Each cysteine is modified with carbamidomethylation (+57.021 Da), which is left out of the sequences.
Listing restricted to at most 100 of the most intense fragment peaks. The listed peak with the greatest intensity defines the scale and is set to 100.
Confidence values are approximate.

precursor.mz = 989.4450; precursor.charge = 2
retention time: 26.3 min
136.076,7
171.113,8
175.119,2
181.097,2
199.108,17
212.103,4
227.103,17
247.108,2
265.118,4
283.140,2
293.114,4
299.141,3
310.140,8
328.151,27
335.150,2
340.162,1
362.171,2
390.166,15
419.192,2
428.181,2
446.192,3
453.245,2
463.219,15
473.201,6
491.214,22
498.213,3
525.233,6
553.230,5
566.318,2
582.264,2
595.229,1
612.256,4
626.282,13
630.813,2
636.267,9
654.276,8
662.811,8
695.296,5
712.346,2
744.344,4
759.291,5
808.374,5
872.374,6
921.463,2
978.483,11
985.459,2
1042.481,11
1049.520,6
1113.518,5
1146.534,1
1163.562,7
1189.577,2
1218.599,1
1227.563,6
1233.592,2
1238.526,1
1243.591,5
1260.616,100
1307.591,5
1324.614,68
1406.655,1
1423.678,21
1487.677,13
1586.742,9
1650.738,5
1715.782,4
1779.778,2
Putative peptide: TPEYYPNAGLIM(+15.99)NYCR
Posterior probability: 0.99
Modified residues: oxidation on M12
Theoretical neutral mass: 1976.8761 Da
Share of listed intensity explained: 94%
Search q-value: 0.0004
Residues the ladder does not order: T1-P2
Explained peaks: 175.119 (y1), 335.150 (y2), 498.213 (y3), 612.256 (y4), 759.291 (y5), 872.374 (y6), 985.459 (y7), 1042.481 (y8), 1113.518 (y9), 1227.563 (y10), 1324.614 (y11), 662.811 (y11^2), 1487.677 (y12), 744.344 (y12^2), 1650.738 (y13), 1779.778 (y14), 199.108 (b2), 328.151 (b3), 491.214 (b4), 654.276 (b5), 595.229 (y4-NH3), 695.296 (y5-CH4SO), 808.374 (y6-CH4SO), 921.463 (y7-CH4SO), 978.483 (y8-CH4SO), 1049.520 (y9-CH4SO), 1163.562 (y10-CH4SO), 1260.616 (y11-CH4SO), 1307.591 (y11-NH3), 630.813 (y11-CH4SO^2), 1423.678 (y12-CH4SO), 712.346 (y12-CH4SO^2), 1586.742 (y13-CH4SO), 1715.782 (y14-CH4SO), 181.097 (b2-H2O), 310.140 (b3-H2O), 473.201 (b4-H2O), 636.267 (b5-H2O), 171.113 (a2), 463.219 (a4), 626.282 (a5), 212.103 (internal-PN), 227.103 (internal-PE), 265.118 (internal-EY-CO), 283.140 (internal-PNA), 293.114 (internal-EY), 340.162 (internal-PNAG), 390.166 (internal-PEY), 453.245 (internal-PNAGL), 553.230 (internal-PEYY), 136.076 (Imm-Y)

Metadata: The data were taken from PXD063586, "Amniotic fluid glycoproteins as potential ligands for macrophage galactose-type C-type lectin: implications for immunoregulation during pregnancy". The sample was obtained from Homo sapiens. Experimental condition: material: amniotic fluid. The enzyme used for digestion was trypsin. Measured on Orbitrap Exploris 480.